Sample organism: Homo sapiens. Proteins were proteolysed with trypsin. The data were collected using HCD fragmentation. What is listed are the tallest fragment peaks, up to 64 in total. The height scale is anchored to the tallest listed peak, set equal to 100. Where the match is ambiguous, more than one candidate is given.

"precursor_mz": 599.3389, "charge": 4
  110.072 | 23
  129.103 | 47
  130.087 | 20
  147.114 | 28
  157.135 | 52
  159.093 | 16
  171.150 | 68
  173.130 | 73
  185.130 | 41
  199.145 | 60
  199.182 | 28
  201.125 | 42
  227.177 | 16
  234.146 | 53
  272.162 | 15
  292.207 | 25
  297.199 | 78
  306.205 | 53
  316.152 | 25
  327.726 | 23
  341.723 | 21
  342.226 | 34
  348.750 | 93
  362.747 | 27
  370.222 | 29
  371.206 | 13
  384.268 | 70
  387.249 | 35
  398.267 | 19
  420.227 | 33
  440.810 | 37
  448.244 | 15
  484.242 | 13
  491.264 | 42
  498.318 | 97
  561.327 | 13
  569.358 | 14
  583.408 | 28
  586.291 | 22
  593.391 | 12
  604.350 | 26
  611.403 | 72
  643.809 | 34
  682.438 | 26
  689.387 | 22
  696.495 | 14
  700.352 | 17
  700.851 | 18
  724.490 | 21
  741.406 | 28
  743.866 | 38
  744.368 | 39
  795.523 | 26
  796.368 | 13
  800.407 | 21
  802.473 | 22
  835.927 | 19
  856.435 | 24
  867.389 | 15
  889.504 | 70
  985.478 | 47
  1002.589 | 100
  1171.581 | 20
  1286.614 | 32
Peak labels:
| m/z | ion |
|---|---|
| 110.072 | H immonium |
| 129.103 | y1-H2O |
| 130.087 | y1-NH3 |
| 147.114 | y1 |
| 157.135 | internal IA-CO |
| 159.093 | W immonium |
| 173.130 | internal LS-CO |
| 185.130 | internal IA |
| 199.182 | internal LI-CO |
| 201.125 | internal LS |
| 227.177 | internal LI |
| 234.146 | y2 |
| 272.162 | internal ALS |
| 297.199 | b5-H2O²⁺ |
| 306.205 | b5²⁺ |
| 316.152 | internal SID |
| 342.226 | a3 |
| 362.747 | b6²⁺ |
| 370.222 | b3 |
| 371.206 | y6²⁺ |
| 398.267 | b7²⁺ |
| 420.227 | y3 |
| 484.242 | y8-H2O²⁺ |
| 491.264 | y4 |
| 498.318 | b4 |
| 583.408 | a5 |
| 586.291 | y10²⁺ |
| 593.391 | b5-H2O |
| 604.350 | y5 |
| 611.403 | b5 |
| 643.809 | y11²⁺ |
| 696.495 | a6 |
| 700.352 | y12²⁺ |
| 700.851 | y12²⁺ isotope |
| 724.490 | b6 |
| 741.406 | y6 |
| 743.866 | y13²⁺ |
| 744.368 | y13²⁺ isotope |
| 795.523 | b7 |
| 800.407 | y14²⁺ |
| 835.927 | y15²⁺ |
| 856.435 | y7 |
| 985.478 | y8 |
| 1171.581 | y10 |
| 1286.614 | y11 |
Best candidate: RNVKLIALSIDSVEDHLAWSK
Reliability: 0.99
Other candidates: none in contention
Elemental formula: C107H176N30O32 | Theoretical neutral mass: 2393.3067 Da | Error: +8.3 ppm | Matched intensity: 66% | Cleavages seen: 17 of 20 | Residues the ladder does not order: R1-V3, S12-V13